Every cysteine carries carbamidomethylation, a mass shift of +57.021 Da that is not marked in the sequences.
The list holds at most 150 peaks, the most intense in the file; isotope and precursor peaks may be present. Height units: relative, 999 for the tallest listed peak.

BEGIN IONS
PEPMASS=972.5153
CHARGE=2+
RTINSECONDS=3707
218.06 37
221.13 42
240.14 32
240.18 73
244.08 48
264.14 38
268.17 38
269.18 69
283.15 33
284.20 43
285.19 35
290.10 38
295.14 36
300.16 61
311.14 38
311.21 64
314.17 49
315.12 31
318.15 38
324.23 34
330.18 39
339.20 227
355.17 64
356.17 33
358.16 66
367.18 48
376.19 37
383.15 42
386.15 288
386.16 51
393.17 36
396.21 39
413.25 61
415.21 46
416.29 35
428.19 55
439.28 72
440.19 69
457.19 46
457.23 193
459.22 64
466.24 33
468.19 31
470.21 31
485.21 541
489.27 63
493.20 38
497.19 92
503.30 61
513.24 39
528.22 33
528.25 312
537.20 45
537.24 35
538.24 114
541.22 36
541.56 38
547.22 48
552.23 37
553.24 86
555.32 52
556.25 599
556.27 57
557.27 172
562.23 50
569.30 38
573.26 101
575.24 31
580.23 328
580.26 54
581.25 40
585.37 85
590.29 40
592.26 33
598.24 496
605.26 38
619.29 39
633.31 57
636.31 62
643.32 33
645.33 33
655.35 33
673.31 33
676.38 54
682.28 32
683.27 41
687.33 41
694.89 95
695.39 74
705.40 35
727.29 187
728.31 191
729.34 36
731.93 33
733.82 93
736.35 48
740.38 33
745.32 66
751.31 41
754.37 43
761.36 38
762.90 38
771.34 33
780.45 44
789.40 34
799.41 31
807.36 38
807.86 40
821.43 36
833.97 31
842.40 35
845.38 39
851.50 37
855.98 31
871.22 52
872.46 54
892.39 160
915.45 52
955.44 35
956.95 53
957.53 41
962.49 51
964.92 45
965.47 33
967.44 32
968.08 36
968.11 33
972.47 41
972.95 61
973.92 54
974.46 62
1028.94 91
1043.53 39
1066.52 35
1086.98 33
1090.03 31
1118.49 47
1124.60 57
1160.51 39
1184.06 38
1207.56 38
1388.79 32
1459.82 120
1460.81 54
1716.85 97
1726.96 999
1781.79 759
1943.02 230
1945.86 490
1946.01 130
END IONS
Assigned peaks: none
Rank 1: none found

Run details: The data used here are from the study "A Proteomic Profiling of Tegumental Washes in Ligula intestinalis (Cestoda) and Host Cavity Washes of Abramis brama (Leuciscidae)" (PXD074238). Conditions of this sample: extract: PBS wash with protease inhibitors. Digest: trypsin. The spectra were recorded on timsTOF Pro.